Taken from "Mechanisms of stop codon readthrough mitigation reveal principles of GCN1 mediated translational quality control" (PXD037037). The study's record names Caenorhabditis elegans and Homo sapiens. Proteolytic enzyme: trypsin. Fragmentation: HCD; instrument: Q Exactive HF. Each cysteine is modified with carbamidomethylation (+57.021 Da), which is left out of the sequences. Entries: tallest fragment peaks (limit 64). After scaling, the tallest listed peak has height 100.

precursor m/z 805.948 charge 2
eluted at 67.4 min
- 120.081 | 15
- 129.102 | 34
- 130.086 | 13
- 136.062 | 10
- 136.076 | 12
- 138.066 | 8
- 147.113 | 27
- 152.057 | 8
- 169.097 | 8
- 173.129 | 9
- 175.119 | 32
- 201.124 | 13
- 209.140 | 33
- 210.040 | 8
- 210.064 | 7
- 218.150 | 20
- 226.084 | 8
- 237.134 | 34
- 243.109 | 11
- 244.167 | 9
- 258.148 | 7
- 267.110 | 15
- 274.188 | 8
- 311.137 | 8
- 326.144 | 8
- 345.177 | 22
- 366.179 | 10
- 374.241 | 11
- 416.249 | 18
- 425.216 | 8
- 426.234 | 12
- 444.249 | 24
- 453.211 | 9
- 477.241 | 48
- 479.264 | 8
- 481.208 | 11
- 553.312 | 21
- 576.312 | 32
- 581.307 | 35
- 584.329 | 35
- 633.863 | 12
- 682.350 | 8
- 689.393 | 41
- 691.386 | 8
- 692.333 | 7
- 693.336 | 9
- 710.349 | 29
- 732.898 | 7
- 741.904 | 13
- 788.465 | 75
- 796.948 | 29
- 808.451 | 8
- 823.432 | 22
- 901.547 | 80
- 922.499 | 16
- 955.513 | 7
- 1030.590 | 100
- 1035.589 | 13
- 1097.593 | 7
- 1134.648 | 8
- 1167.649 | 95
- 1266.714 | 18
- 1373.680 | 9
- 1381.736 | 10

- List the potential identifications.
  1. KTDVHEIVLVGGSTR | 99%

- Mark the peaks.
  175.12 y1 | 209.14 int. VH-CO | 237.13 int. VH | 267.11 int. HE | 345.18 b3 | 366.18 int. VHE | 416.25 a4 | 426.23 b4-H2O | 444.25 b4 | 453.21 int. TDVH | 477.24 y5 | 479.26 int. VHEI | 481.21 int. DVHE | 553.31 a5 | 576.31 y6 | 581.31 b5 | 584.33 y11++ | 633.86 y12++ | 682.35 a6 | 689.39 y7 | 691.39 y13++ | 692.33 b6-H2O | 710.35 b6 | 732.90 y14-H2O++ | 741.90 y14++ | 788.47 y8 | 796.95 parent-H2O++ | 823.43 b7 | 901.55 y9 | 922.50 b8 | 1030.59 y10 | 1035.59 b9 | 1134.65 b10 | 1167.65 y11 | 1266.71 y12 | 1381.74 y13

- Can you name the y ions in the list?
  y1, y5, y6, y7, y8, y9, y10, y11, y12, y13 and y14.

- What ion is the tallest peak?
  m/z 1030.590 corresponds to y10, i.e. the last 10 residues (EIVLVGGSTR), charge 1+.